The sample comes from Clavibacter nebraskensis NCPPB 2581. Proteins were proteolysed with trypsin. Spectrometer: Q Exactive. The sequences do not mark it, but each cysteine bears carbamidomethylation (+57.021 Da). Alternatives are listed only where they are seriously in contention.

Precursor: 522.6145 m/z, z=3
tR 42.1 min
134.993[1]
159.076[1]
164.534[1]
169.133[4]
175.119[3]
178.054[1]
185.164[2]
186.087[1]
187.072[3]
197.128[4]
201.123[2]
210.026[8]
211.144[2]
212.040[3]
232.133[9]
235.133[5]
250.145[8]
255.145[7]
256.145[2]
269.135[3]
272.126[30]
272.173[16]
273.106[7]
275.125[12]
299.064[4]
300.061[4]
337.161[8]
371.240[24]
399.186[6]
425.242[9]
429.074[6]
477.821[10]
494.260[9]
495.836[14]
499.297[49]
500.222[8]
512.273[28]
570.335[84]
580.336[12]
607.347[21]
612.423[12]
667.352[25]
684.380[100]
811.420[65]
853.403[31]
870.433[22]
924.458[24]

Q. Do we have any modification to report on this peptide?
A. Nope.

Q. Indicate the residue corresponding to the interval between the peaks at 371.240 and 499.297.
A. They sit 128.057 apart, and that matches glutamine (Q) (residue mass 128.059).

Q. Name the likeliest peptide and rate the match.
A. {"PVLDSLADANAQVPR": 0.99}

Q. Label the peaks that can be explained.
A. internal-AD-28 at 159.076, a2 at 169.133, y1 at 175.119, internal-AN at 186.087, internal-AD at 187.072, b2 at 197.128, internal-SL at 201.123, y2-17 at 255.145, y2 at 272.173, y3 at 371.240, b4 at 425.242, b5-18 at 494.260, y4 at 499.297, b5 at 512.273, y5 at 570.335, b6-18 at 607.347, y6-17 at 667.352, y6 at 684.380, b8 at 811.420, y8 at 870.433, y9-17 at 924.458